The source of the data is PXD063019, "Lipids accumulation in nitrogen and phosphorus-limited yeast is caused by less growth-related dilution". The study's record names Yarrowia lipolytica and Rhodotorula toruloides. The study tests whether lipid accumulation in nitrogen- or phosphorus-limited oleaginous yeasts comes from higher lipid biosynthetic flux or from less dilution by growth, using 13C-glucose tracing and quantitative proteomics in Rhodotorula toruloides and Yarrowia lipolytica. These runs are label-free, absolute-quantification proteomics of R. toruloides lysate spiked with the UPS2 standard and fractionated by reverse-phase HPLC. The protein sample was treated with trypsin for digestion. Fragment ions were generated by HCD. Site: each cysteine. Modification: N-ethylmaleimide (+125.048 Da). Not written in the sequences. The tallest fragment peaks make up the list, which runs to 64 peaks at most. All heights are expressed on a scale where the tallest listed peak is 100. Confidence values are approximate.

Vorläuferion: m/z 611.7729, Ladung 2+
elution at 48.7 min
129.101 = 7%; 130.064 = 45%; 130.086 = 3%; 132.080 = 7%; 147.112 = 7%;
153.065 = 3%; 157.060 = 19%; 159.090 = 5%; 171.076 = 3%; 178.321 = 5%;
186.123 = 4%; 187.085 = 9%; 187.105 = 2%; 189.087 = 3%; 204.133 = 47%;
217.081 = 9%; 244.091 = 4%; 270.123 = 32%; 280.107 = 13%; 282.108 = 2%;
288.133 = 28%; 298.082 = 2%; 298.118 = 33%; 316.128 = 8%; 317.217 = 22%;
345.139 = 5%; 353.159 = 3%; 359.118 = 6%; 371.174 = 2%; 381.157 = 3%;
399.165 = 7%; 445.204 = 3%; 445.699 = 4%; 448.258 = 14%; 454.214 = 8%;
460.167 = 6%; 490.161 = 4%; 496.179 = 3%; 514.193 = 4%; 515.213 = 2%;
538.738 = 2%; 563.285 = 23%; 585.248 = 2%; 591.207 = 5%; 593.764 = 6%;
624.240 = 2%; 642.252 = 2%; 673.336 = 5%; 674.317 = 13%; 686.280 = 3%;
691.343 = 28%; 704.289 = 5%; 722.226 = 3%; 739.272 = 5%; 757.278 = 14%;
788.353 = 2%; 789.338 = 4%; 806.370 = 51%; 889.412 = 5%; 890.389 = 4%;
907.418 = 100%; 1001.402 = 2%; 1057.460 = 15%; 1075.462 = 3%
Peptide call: EWTDQDMLGK
Posterior probability: 0.99
Monoisotopic mass: 1221.5336 Da
Matched intensity: 71%
Cleavages seen: 8 of 9
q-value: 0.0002
Precursor neutral mass: 1221.531 Da
Peaks accounted for: 129.101 -> y1-18, 130.086 -> y1-17, 147.112 -> y1, 159.090 -> imm W, 186.123 -> y2-18, 187.105 -> y2-17, 189.087 -> TD-28 internal, 204.133 -> y2, 217.081 -> TD internal, 244.091 -> DQ internal, 288.133 -> a2, 298.118 -> b2-18, 316.128 -> b2, 317.217 -> y3, 345.139 -> TDQ internal, 359.118 -> DQD internal, 399.165 -> b3-18, 445.204 -> y8-18^2+, 445.699 -> y8-17^2+, 448.258 -> y4, 454.214 -> y8^2+, 460.167 -> TDQD internal, 490.161 -> DQDM internal, 514.193 -> b4-18, 538.738 -> y9-17^2+, 563.285 -> y5, 642.252 -> b5-18, 673.336 -> y6-18, 674.317 -> y6-17, 691.343 -> y6, 757.278 -> b6-18, 788.353 -> y7-18, 789.338 -> y7-17, 806.370 -> y7, 889.412 -> y8-18, 890.389 -> y8-17, 907.418 -> y8, 1001.402 -> b8-18